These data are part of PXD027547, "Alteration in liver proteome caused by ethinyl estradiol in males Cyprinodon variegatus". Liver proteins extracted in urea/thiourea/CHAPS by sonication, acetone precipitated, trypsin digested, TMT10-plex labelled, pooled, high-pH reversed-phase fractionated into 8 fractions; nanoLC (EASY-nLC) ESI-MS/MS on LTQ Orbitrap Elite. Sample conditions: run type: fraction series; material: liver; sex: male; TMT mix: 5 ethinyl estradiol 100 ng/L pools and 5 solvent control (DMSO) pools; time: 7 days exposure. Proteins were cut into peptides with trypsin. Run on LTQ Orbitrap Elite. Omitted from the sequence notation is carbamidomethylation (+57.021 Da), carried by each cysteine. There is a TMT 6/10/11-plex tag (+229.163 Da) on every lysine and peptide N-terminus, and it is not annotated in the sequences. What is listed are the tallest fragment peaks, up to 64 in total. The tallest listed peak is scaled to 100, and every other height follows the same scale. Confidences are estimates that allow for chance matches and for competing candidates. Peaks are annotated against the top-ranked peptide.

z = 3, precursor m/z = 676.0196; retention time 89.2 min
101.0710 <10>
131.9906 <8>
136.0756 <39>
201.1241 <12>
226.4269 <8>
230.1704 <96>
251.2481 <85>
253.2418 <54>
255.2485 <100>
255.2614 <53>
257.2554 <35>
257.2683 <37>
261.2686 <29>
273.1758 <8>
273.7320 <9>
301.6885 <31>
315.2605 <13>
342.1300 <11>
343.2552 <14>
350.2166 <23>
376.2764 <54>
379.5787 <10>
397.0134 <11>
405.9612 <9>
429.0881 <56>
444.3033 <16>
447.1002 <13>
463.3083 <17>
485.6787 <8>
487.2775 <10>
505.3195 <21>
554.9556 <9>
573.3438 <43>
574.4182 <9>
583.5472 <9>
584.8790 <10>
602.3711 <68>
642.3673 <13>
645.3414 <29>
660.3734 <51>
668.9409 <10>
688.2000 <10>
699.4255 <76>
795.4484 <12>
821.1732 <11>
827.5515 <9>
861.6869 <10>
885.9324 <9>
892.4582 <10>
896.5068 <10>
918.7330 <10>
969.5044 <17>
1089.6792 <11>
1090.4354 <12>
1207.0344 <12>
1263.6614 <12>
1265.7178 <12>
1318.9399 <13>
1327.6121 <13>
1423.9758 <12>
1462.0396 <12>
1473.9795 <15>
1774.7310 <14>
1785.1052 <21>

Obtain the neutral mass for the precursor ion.
Result 2025.037 Da; calc: (m/z − 1.00728) × 3.

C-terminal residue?
K, lysine.

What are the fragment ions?
101.0710 imm(Q), 136.0756 imm(Y), 230.1704 whole tag, 301.6885 y(3)(2+), 315.2605 a(1), 343.2552 b(1), 350.2166 y(4)(2+), 376.2764 y(1), 444.3033 b(2), 505.3195 y(2), 573.3438 b(3), 602.3711 y(3), 642.3673 b(4)-H2O, 660.3734 b(4), 699.4255 y(4), 892.4582 b(6)-H2O, 1327.6121 b(10)

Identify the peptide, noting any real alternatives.
LTESYSSSQDPPEK
Confidence in the match: confident

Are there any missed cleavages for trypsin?
Zero.